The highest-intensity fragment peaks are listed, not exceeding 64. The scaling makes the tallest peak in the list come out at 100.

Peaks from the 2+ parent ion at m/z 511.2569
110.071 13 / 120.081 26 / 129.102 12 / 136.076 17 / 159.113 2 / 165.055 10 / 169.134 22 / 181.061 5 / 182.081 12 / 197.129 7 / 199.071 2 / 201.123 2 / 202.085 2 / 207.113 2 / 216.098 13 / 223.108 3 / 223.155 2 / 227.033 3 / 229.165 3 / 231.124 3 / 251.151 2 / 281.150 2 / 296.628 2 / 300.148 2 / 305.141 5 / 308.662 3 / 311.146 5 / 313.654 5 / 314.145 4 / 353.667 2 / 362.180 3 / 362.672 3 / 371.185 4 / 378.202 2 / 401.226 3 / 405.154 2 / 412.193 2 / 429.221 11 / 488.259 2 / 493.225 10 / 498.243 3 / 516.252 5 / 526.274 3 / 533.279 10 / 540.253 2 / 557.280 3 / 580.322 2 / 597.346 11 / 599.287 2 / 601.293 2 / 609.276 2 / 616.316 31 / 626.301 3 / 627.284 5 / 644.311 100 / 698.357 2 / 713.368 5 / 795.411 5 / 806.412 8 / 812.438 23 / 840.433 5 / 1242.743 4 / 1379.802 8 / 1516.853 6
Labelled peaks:
m/z 182.081: y1 +Y
m/z 281.150: y2 +V
m/z 378.202: y3 +P
m/z 806.412: y7
m/z 216.098: b2 +SQ
m/z 429.221: b4 +GR
m/z 516.252: b5 +S
m/z 644.311: b6 +Q
m/z 371.185: b7^2 +P
m/z 840.433: b8 +V
m/z 199.071: b2-NH3
m/z 412.193: b4-NH3
m/z 498.243: b5-H2O
m/z 626.301: b6-H2O
m/z 627.284: b6-NH3
m/z 313.654: b6-H2O^2
m/z 314.145: b6-NH3^2
m/z 362.180: b7-H2O^2
m/z 362.672: b7-NH3^2
m/z 401.226: a4
m/z 488.259: a5
m/z 616.316: a6
m/z 812.438: a8
m/z 169.134: PV-CO internal
m/z 197.129: PV internal
m/z 136.076: Imm-Y
Peptide call: SQGRSQPVY - high, 99%
Calculated mass: 1020.4989 Da
Precursor mass error: +0.4 ppm
Intensity explained: 61%
Species: Homo sapiens
Observed mass: 1020.499 Da

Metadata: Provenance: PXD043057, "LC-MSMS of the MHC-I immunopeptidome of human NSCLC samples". Sampled organism(s): Homo sapiens. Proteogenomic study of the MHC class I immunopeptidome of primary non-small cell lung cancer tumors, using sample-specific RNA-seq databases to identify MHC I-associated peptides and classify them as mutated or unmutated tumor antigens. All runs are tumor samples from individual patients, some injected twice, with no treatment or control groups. Recorded for this sample: material: lung tumor tissue; clinical group: non-small cell lung carcinoma; extract: MHC class I immunoprecipitation (W6/32), eluted peptides. Digestion protocol: none (no protease). Data acquired on orbitrap.